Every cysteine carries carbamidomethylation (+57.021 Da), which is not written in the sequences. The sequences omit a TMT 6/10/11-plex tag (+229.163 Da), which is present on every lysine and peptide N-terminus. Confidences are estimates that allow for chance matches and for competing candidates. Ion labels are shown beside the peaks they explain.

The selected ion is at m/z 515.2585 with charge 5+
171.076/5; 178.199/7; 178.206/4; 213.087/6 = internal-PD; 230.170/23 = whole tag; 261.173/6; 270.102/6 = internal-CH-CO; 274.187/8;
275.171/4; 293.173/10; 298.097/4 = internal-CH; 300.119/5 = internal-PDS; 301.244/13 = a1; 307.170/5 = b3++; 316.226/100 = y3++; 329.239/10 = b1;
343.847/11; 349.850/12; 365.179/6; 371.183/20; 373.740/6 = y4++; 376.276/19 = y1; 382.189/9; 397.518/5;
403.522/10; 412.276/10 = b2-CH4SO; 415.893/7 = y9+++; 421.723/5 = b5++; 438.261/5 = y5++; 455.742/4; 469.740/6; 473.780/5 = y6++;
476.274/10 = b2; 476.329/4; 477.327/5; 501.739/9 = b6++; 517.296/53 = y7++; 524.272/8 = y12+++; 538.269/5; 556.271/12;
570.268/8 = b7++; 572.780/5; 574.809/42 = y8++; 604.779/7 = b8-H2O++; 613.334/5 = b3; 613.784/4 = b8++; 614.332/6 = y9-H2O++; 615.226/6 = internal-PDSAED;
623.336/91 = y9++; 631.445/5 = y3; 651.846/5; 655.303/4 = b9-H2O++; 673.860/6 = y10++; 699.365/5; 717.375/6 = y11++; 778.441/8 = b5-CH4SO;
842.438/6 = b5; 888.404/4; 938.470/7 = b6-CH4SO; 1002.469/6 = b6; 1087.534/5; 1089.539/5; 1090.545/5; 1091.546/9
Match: VM[+15.9949]HTQCHSTPDSAEDVRK, 99%
Formula: C100[13C]8H176N30[15N]2O36S2; Calculated mass: 2571.2576 Da; Precursor mass error: -0.6 ppm; Share of listed intensity explained: 73%; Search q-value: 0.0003; Protein match: Alpha-2-HS-glycoprotein (Ahsg, P29699); Protein's organism: Mus musculus; Stretches of unproven order: T4-Q5, V16-R17

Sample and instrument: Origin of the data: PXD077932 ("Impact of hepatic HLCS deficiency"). This one is from Mus musculus. Sample details: run type: fraction series; material: liver; genotype: Hlcs floxed; time: 24 h fasted; tmt mix: eGFP-injected control and iCre-injected Hlcs liver knockout; fraction: 17. Digested with trypsin. Instrument: Orbitrap Fusion Lumos, HCD.